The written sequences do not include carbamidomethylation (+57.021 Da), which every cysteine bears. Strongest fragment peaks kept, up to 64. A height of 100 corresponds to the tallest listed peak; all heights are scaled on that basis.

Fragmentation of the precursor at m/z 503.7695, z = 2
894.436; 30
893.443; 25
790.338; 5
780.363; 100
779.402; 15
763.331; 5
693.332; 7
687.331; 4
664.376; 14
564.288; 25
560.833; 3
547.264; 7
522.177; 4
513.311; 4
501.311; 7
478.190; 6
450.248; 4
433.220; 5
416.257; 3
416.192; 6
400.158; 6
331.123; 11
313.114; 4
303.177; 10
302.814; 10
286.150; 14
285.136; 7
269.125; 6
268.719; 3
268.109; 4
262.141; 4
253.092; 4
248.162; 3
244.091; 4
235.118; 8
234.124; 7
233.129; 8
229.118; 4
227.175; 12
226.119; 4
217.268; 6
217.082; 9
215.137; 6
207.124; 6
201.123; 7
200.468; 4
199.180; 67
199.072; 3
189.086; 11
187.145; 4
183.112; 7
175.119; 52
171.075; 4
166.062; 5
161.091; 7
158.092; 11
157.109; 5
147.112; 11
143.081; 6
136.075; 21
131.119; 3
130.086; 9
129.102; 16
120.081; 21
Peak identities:
175.119 → y(1)
303.177 → y(2)
450.248 → y(3)
564.288 → y(4)
693.332 → y(5)
780.363 → y(6)
893.443 → y(7)
227.175 → b(2)
157.109 → y(1)-H2O
158.092 → y(1)-NH3
286.150 → y(2)-NH3
433.220 → y(3)-NH3
547.264 → y(4)-NH3
763.331 → y(6)-NH3
687.331 → b(6)-NH3
199.180 → a(2)
183.112 → int LS-H2O
189.086 → int SE-CO
199.072 → int SE-H2O
201.123 → int LS
217.082 → int SE
244.091 → int EN
313.114 → int SEN-H2O
331.123 → int SEN
478.190 → int SENF
120.081 → immonium F
Rank 1: ILSENFQR
Confidence in the match: 99%
Formula: C44H71N13O14
Calculated mass: 1005.5243 Da
Precursor error: +0.1 ppm
Intensity explained: 61%
Backbone bonds with an ion: 7 of 7
Measured neutral mass: 1005.524 Da
Probably mixed in: IDDYQVVR (2+, m/z 504.26): b(2) 229.118, y(4) 501.311, y(5) 664.376, y(6) 779.402, y(7) 894.436

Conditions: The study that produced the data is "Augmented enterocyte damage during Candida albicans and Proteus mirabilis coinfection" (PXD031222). The study's record names Candida albicans and Proteus mirabilis HI4320. Experimental condition: strain: HI4320; medium: KBM cell culture medium; treatment: none (unconditioned medium); time: 5 h. Digestion of the proteins employed trypsin. These spectra were measured on Q Exactive HF.